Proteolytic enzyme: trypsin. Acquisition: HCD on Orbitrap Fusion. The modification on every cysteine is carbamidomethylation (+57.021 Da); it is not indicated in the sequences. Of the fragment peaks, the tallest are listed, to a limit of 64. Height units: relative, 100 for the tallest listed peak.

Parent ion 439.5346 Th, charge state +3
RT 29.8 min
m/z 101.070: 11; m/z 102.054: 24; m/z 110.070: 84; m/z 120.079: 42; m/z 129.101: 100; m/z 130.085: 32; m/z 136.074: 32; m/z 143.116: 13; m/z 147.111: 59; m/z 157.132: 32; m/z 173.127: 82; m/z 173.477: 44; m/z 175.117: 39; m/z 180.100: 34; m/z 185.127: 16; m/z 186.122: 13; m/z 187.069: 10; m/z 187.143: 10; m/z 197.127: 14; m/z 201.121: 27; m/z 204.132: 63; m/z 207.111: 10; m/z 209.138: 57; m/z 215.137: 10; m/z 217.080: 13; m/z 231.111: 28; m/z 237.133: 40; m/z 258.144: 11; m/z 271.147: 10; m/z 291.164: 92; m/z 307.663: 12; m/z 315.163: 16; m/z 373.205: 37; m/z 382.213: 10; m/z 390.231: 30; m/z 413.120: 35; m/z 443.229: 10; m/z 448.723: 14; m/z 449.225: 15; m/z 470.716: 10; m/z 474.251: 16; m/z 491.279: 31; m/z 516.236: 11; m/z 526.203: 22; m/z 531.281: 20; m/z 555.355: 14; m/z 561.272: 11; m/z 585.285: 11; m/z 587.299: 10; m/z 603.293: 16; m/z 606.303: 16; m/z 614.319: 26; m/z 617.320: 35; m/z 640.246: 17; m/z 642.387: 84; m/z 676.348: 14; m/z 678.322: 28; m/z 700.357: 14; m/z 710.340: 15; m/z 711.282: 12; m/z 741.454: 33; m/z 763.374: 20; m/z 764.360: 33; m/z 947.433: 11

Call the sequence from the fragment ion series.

Neutral mass 1315.582 Da (precursor m/z 439.5346, 3+).

The y series is read from the C-terminus and starts from water plus a proton (19.018):
y1 147.111: +128.093 = K
y2 204.132: +57.021 = G
y3 291.164: +87.032 = S
y4 390.231: +99.067 = V
y5 491.279: +101.048 = T
y6 606.303: +115.024 = D
Spacing between the final y ion and MH+: 710.29 = residues not identified by this step

b-ion ladder, read starting at the N-terminus, from a single proton (1.007):
b? 413.120: +412.113 = residues not identified by this step
b? 526.203: +113.083 = L/I
b? 640.246: +114.043 = N
b? 711.282: +71.036 = A

That gives [412.113]LNADTVSGK; these steps do not settle the rest. Mass does not tell L from I, so L stands for either.

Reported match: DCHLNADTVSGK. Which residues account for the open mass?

412.113: DC[Carbamidomethyl]H, 412.117 by calculation
Peptide mass: 1315.583 Da (calculated).

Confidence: 0.99
Fragment ions: 110.070 = imm. H, 129.101 = y1-H2O, 130.085 = y1-NH3, 147.111 = y1, 186.122 = y2-H2O, 204.132 = y2, 291.164 = y3, 373.205 = y4-NH3, 390.231 = y4, 413.120 = b3, 474.251 = y5-NH3, 491.279 = y5, 526.203 = b4, 606.303 = y6, 640.246 = b5, 711.282 = b6